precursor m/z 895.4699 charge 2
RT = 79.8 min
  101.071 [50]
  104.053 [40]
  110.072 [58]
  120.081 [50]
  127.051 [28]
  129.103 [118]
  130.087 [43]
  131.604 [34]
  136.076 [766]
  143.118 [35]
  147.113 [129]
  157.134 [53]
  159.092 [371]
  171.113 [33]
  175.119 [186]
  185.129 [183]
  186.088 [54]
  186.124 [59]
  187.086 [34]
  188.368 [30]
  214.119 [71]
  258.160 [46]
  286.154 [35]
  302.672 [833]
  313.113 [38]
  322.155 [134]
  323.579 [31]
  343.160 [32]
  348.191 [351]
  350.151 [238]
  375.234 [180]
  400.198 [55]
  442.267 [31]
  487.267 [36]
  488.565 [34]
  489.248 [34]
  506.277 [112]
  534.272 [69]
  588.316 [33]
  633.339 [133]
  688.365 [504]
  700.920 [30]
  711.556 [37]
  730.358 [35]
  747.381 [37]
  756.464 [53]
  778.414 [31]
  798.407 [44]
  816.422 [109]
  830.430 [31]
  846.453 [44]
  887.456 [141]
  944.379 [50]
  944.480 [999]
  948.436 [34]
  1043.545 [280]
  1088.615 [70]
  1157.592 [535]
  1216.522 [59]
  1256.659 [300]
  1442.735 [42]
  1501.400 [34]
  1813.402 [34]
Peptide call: ALYWVNVGAQPTDTVR (confidence 0.99)
PTMs: none | Precursor error: +5.2 ppm | Intensity explained: 73% | Backbone bonds with an ion: 11 of 15 | Stretches of unproven order: A1-L2, P11-D13, T14-V15
Labelled peaks: 944.480 is y9 | 136.076 is imm. Y | 1157.592 is y11 | 688.365 is y6 | 159.092 is imm. W | 348.191 is b3 | 1256.659 is y12 | 1043.545 is y10 | 350.151 is internal YW | 175.119 is y1 | 185.129 is b2 | 375.234 is y3 | 887.456 is y8 | 322.155 is internal YW-CO | 633.339 is b5 | 506.277 is a4 | 816.422 is y7 | 214.119 is internal VN | 534.272 is b4 | 186.124 is internal VN-CO | 400.198 is internal WVN | 157.134 is a2 | 101.071 is imm. Q | 258.160 is internal WV-CO | 798.407 is y7-H2O | 846.453 is b7 | 1442.735 is y13 | 747.381 is b6 | 730.358 is b6-NH3 | 286.154 is internal WV

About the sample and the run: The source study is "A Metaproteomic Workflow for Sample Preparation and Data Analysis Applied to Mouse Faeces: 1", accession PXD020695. The digesting enzyme was trypsin. Fragmentation was carried out by HCD, with Q Exactive HF as the instrument.